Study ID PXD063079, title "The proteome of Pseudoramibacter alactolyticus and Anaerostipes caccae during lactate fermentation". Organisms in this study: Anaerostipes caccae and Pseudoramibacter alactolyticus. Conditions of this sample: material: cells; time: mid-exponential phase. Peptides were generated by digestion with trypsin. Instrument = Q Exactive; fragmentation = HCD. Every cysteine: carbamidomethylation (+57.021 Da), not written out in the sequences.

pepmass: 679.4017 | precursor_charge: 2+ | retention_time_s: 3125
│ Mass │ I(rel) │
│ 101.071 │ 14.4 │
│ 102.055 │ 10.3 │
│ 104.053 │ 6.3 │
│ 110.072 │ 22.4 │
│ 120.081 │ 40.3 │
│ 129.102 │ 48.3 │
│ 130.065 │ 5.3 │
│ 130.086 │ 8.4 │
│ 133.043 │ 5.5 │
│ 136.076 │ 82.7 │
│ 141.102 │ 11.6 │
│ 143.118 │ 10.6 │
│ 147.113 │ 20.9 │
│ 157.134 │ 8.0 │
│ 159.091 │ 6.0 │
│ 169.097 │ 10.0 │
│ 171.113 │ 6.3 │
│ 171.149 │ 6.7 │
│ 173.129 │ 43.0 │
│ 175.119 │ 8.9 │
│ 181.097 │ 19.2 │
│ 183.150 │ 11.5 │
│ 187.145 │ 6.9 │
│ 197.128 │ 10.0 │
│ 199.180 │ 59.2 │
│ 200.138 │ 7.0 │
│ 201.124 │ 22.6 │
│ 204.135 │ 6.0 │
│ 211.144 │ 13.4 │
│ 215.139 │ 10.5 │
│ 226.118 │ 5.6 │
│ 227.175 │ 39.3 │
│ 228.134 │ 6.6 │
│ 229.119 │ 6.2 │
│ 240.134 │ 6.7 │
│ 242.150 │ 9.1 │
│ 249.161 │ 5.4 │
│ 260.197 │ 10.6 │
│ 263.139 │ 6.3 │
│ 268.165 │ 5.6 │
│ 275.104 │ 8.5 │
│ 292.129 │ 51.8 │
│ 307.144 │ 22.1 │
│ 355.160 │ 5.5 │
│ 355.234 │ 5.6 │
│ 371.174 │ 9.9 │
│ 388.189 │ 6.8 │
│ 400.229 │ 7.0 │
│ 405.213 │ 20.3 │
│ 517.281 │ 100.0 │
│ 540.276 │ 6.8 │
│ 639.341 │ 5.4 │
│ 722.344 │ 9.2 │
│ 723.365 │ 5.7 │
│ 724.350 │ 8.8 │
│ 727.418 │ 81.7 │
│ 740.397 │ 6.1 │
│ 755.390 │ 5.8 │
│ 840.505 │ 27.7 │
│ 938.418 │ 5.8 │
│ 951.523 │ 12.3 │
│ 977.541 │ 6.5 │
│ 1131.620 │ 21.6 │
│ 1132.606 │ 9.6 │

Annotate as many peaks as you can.
101.07 imm Q
129.10 y1-H2O
130.09 y1-NH3
133.04 imm C(cam)
136.08 imm Y
147.11 y1
183.15 int. LP-CO
199.18 a2
211.14 int. LP
227.18 b2
242.15 int. QL
292.13 int. YQ
307.14 y2
371.17 int. PLC
405.21 int. IYQ
517.28 y4
727.42 y6
840.51 y7
1131.62 y9

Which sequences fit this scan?
1) LIYQLPLPLCK: 0.99

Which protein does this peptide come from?
Carbohydrate diacid regulator (ANACAC_03251, B0MH14, Anaerostipes caccae), residues 139 to 149.